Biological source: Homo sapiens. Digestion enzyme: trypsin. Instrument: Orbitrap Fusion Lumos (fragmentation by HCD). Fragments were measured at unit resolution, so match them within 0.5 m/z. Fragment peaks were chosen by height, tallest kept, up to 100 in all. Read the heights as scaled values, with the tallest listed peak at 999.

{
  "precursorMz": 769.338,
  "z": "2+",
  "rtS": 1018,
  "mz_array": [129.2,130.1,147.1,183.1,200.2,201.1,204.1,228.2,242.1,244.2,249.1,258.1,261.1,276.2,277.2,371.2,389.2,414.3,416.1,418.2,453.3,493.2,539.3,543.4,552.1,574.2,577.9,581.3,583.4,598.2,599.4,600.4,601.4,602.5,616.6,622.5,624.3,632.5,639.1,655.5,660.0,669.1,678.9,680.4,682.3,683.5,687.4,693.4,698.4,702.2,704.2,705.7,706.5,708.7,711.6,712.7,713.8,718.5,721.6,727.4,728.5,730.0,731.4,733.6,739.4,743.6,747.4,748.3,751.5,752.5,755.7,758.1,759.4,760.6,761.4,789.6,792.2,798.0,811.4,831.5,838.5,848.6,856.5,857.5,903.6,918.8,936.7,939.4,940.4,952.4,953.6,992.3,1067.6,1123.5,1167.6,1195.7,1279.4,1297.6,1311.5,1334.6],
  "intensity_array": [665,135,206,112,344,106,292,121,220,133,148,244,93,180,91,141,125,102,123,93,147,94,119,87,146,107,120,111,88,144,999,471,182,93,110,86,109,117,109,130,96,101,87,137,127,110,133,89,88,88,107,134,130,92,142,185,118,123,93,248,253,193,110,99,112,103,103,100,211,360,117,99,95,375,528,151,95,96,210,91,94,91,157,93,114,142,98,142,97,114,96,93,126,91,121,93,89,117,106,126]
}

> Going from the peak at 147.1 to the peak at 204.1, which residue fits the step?
Between the peaks lies a gap of 57.0, matching glycine (G), for which the residue mass is 57.0.

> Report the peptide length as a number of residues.
It has 13 residues.

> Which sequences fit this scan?
  NLDENYCRNPDGK [99%]

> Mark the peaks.
y1-H2O 129.2
y1 147.1
a2 200.2
y2 204.1
b2 228.2
y4 416.1
precursor-H2O 2+ 760.6
y8 952.4
b11 1334.6

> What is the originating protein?
Plasminogen (PLG, P00747), residues 318 to 330.

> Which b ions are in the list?
b2 and b11.

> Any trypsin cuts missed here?
Missed cleavage count: 1; located after R8.

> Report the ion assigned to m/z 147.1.
The ion y1 accounts for m/z 147.1: the last residue (K), charge 1+.